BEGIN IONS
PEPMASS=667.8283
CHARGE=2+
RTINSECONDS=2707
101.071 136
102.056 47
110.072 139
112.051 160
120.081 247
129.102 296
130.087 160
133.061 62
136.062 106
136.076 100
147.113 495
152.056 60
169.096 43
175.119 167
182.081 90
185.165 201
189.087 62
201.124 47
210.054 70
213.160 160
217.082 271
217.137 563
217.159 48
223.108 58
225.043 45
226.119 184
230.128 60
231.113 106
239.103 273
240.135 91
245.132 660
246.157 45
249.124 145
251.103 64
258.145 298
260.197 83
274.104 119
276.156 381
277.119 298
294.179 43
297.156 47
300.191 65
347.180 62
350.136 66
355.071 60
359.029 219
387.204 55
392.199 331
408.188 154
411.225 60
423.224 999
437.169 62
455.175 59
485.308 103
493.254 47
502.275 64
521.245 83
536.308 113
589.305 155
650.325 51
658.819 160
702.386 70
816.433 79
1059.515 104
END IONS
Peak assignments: 101.071 a1; 120.081 Imm-F; 175.119 y1; 246.157 y2; 502.275 y4; 589.305 y5; 658.819 parent-H2O^2; 702.386 y6; 816.433 y7; 1059.515 y9
Putative peptide: QFDQNLSQQAR (fairly high)
Modified residues: none
Formula: C55H87N19O20
Mass error: +3.4 ppm
Matched intensity: 12%
Residues whose order the peaks leave open: Q1-F2, D3-Q4

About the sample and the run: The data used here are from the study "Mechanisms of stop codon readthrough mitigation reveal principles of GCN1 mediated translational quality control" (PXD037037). Species listed for the study: Caenorhabditis elegans and Homo sapiens. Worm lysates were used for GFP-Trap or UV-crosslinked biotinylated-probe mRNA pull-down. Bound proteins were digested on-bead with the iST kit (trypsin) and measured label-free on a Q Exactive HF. Proteolysis: trypsin. Setup: Q Exactive HF, HCD.